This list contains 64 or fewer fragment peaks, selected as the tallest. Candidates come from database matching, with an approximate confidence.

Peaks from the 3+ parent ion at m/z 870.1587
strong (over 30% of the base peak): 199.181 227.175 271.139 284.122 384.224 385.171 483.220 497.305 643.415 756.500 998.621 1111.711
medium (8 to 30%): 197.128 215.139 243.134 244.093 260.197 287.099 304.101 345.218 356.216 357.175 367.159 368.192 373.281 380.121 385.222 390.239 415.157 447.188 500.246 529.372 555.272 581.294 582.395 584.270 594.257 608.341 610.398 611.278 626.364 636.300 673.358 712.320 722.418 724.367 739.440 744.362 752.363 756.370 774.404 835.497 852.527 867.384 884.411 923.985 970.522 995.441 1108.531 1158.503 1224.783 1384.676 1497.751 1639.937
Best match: LLYPADTPVGNDQLLEILNK[Formyl]LIK - 0.90
Precursor error: +0.7 ppm | Explained intensity: 75% | Source protein: Periostin (POSTN, Q15063) | Protein positions: 627-649 | Protein's organism: Homo sapiens | Measured neutral mass: 2607.454 Da
Annotation:
- y2, 260.197
- y3, 373.281
- y4, 529.372
- y5, 643.415
- y6, 756.500
- y8, 998.621
- y9, 1111.711
- y10, 1224.783
- b2, 227.175
- b3, 390.239
- b6, 673.358
- b7, 774.404
- b9, 970.522
- b13, 1384.676
- b14, 1497.751
- a2, 199.181
- internal PV, 197.128
- internal LE-CO, 215.139
- internal LE, 243.134
- internal DQ, 244.093
- internal NK[Formyl], 271.139
- internal PAD, 284.122
- internal GND, 287.099
- internal LLE, 356.216
- internal DQL, 357.175
- internal PVGN, 368.192
- internal LNK[Formyl], 384.224
- internal PADT, 385.171
- internal GNDQ, 415.157
- internal YPAD, 447.188
- internal PVGND, 483.220
- internal ILNK[Formyl], 497.305
- internal PADTPV, 581.294
- internal PVGNDQ, 611.278

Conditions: The sample comes from Homo sapiens. Sample details: strain: SGBS; material: differentiating adipocytes (cells); treatment: adipogenic differentiation; extract: acetyl-lysine immunoaffinity enriched peptides. The digesting enzyme was trypsin. MS used: Q Exactive HF.